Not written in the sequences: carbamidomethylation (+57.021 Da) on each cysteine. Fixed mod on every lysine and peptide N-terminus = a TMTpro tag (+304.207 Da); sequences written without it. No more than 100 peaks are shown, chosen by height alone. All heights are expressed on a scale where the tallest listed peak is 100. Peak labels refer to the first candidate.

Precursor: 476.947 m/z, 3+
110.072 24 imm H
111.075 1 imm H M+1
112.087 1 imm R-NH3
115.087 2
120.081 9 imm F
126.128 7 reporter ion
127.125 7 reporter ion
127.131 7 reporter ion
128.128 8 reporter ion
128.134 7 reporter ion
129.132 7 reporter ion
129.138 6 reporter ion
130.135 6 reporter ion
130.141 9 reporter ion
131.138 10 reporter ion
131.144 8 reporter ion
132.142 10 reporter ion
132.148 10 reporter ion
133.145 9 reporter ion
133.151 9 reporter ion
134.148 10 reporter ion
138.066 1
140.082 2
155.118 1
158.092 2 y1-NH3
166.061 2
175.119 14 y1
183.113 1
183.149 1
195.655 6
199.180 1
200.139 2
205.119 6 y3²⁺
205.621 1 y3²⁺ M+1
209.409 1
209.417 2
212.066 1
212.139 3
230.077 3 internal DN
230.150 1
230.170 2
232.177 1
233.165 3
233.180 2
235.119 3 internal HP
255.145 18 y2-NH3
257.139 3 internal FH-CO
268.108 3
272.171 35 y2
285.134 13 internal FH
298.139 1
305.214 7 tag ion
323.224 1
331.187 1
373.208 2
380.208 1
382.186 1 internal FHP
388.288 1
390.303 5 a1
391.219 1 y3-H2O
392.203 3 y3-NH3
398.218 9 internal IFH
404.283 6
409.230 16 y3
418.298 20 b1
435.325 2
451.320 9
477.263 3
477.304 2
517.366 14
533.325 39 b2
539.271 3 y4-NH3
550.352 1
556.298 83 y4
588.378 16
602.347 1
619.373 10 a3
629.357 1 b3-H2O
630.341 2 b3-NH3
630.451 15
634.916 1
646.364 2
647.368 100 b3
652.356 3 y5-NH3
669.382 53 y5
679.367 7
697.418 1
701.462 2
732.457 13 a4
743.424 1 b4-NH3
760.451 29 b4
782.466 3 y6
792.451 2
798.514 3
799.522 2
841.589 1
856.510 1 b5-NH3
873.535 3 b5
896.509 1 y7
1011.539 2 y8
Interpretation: IDNIIFHPR
Match confidence: 0.99
Alternative assignments: none
Formula: C60[13C]7H106N16[15N]2O16 | Theoretical neutral mass: 1427.8210 Da | Backbone bonds with an ion: 8 of 8 | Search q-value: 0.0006 | Protein: Acyl-CoA dehydrogenase family member 11 (ACAD11, A0A9F2KTS9) | Protein positions: 223-231 | Taxon: Python bivittatus

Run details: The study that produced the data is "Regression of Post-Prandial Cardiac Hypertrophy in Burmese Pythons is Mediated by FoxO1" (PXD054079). In terms of species, the sample is from Python bivittatus. Experimental condition: material: heart ventricle tissue; mixed: pooled feeding timepoints (TMT multiplex). enzyme=trypsin. Analysis was carried out on Q Exactive HF-X. Where isotope peaks gave a fragment's charge, it was converted to its singly charged m/z.